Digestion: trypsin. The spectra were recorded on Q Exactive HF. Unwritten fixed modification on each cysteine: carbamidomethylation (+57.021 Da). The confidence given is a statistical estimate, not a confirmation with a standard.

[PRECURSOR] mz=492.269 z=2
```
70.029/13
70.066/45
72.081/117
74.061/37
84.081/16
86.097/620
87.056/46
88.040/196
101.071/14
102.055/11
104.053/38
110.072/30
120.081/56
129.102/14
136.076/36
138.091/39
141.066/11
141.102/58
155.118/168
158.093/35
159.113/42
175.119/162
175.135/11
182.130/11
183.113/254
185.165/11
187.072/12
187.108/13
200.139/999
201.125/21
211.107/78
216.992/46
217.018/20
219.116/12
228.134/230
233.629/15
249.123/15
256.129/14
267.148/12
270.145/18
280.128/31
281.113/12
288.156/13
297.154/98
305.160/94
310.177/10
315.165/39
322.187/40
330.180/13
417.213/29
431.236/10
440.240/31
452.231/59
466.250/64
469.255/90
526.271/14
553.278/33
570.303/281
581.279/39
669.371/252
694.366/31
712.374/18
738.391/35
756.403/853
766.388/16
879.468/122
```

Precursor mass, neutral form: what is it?
First m/z − 1.00728, then × 2: 982.523 Da.

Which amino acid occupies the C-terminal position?
R, arginine.

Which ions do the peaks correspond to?
y(1) +R = 175.119; y(2) +F = 322.187; y(3) +F = 469.255; y(4) +T = 570.303; y(5) +V = 669.371; y(6) +S = 756.403; b(2) +NL = 228.134; b(3) +S = 315.165; y(1)-NH3 = 158.093; y(2)-NH3 = 305.160; y(3)-NH3 = 452.231; y(4)-NH3 = 553.278; y(6)-H2O = 738.391; b(2)-NH3 = 211.107; b(3)-H2O = 297.154; a(1) = 87.056; a(2) = 200.139; internal-SV-CO = 159.113; internal-LS-H2O = 183.113; internal-SV = 187.108; internal-LS = 201.125; internal-TF = 249.123; internal-SVT-H2O = 270.145; internal-SVT = 288.156; imm. V = 72.081; imm. T = 74.061; imm. L/I = 86.097; imm. F = 120.081

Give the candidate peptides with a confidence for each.
NLSVTFFR
Probability: 99%

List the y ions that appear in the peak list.
y1, y2, y3, y4, y5 and y6.

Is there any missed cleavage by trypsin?
Count: 0.

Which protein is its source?
Ribonuclease J (rnj, A0AAX1K145), residues 134 to 141.